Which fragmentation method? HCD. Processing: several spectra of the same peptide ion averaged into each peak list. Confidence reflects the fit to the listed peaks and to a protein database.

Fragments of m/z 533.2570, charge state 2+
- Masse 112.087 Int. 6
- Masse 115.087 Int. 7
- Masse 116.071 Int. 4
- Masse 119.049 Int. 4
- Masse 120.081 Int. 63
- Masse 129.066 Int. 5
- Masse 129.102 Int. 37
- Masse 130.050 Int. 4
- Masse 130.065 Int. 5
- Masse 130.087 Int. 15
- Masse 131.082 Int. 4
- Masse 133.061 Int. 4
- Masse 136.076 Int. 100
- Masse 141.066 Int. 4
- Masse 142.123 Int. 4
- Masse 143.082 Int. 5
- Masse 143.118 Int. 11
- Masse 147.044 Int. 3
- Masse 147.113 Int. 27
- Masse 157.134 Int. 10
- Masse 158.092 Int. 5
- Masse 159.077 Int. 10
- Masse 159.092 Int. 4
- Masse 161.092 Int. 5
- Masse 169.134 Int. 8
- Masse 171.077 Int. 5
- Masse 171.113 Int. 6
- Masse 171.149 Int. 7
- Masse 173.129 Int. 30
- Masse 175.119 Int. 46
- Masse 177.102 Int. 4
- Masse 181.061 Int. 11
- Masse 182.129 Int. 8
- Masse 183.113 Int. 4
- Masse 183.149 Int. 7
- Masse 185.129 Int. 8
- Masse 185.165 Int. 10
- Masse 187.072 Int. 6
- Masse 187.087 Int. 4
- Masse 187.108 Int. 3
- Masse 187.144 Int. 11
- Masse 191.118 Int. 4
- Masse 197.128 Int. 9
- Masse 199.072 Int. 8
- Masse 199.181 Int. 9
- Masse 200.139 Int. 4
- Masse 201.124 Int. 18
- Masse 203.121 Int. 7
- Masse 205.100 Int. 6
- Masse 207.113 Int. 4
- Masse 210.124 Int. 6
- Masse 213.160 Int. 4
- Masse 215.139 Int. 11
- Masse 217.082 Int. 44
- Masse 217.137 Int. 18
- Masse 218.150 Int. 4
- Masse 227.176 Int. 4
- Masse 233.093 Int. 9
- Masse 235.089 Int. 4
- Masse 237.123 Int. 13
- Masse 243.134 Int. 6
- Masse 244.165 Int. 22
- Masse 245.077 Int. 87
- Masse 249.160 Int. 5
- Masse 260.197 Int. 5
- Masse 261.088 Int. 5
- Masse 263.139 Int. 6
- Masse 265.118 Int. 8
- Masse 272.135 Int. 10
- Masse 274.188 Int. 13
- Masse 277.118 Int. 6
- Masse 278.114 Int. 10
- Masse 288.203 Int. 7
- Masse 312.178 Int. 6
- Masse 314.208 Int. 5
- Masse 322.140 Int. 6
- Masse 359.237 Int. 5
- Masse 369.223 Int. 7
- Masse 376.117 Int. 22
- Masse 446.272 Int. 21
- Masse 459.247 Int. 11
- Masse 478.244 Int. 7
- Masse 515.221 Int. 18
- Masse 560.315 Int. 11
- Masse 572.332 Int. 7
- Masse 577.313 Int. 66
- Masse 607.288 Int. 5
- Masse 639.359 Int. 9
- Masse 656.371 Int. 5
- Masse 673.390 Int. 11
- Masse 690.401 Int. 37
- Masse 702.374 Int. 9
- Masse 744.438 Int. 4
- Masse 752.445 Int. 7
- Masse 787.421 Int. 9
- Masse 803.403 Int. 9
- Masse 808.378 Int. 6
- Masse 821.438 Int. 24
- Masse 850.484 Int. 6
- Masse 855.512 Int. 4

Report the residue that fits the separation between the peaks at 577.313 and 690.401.
They sit 113.088 apart, and that matches leucine or isoleucine (L/I) (residue mass 113.084).

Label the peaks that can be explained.
175.12 [y1] | 288.20 [y2] | 359.24 [y3] | 446.27 [y4] | 577.31 [y5] | 690.40 [y6] | 821.44 [y7] | 245.08 [b2] | 376.12 [b3] | 158.09 [y1-NH3] | 217.08 [a2] | 112.09 [Imm-R-NH3]

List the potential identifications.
{"DEMIMSAIR": "99%"}

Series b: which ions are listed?
b2 and b3.

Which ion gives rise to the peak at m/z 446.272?
m/z 446.272, ion y4, the last 4 residues (SAIR), charge 1+.